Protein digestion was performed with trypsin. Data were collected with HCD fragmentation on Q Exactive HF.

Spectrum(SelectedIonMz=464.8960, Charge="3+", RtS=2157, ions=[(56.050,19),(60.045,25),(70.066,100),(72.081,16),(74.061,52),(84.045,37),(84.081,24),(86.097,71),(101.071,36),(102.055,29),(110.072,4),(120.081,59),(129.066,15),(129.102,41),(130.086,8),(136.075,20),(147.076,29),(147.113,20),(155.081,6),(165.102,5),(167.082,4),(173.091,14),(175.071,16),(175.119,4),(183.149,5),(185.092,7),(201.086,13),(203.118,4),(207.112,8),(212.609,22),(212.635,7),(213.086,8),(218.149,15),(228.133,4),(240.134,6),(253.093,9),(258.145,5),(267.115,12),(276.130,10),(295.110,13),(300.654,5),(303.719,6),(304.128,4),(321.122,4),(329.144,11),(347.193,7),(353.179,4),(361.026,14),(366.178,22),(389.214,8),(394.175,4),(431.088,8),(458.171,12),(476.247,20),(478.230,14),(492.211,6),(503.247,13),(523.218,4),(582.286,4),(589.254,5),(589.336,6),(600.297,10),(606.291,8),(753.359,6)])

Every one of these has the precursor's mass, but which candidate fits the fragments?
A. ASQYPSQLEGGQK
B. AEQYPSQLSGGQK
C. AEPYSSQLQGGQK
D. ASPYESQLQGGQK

B, AEQYPSQLSGGQK. b and y ions matched in the spectrum: 3 for A, 9 for B, 4 for C and 3 for D.

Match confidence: 99%
Labelled peaks: y1 at 147.113; y1++ at 74.061; y4 at 389.214; y5 at 476.247; y6 at 589.336; b2 at 201.086; b3 at 329.144; b4 at 492.211; b5 at 589.254; y1-H2O at 129.102; y1-NH3 at 130.086; y2-NH3 at 258.145; a2 at 173.091; imm. S at 60.045; imm. P at 70.066; imm. E-H2O at 84.045; imm. K-NH3 at 84.081; imm. L/I at 86.097; imm. Q at 101.071; imm. E at 102.055; imm. Y at 136.075